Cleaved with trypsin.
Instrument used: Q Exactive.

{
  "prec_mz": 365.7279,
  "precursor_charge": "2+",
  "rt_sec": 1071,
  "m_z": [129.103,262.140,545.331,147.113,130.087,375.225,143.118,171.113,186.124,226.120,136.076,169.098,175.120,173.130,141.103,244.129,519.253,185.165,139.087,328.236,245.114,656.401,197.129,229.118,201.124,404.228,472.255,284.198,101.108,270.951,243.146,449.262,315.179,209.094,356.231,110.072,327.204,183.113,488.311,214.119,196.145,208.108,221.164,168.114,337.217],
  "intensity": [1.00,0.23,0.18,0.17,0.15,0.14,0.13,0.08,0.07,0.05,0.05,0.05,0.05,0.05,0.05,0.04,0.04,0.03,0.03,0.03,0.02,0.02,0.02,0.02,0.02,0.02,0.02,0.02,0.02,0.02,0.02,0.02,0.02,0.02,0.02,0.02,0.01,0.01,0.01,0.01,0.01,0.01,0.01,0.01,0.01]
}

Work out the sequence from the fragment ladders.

A neutral mass of 729.441 Da follows from the precursor at m/z 365.7279 with charge 2+.

Starting from water plus a proton (19.018), the y series reads from the C-terminus:
y1 147.113: +128.095 = K
y2 262.140: +115.027 = D
y3 375.225: +113.085 = L/I
y4 488.311: +113.086 = L/I
y5 545.331: +57.020 = G
From the last y ion up to MH+: 185.12 = perhaps G + K (order unknown)

b ladder, starting at 1.007 for a proton, read from the N-terminus:
b2 186.124: +185.117 = perhaps G + K (order unknown)
b3 243.146: +57.022 = G
b4 356.231: +113.085 = L/I
Subtracting water and the last b ion from MH+: 356.21 = an open gap

The steps fix [gap 185.117]GLLDK, where a mass stands for residues that they leave open. Read L as L or I.

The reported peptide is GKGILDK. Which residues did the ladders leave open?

GK accounts for the 185.117 gap (calc. 185.116).
Whole peptide: calculated 729.438 Da, measured 729.441.

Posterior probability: 0.99
Ion assignments:
ion	m/z
immonium K	101.108
y1-H2O	129.103
y1-NH3	130.087
y1	147.113
b2-H2O	168.114
b2-NH3	169.098
b2	186.124
b3-NH3	226.120
b3	243.146
y2-H2O	244.129
y2-NH3	245.114
y2	262.140
GIL internal	284.198
a4	328.236
y6++	337.217
b4	356.231
y3	375.225
y4	488.311
y5	545.331
y6-NH3	656.401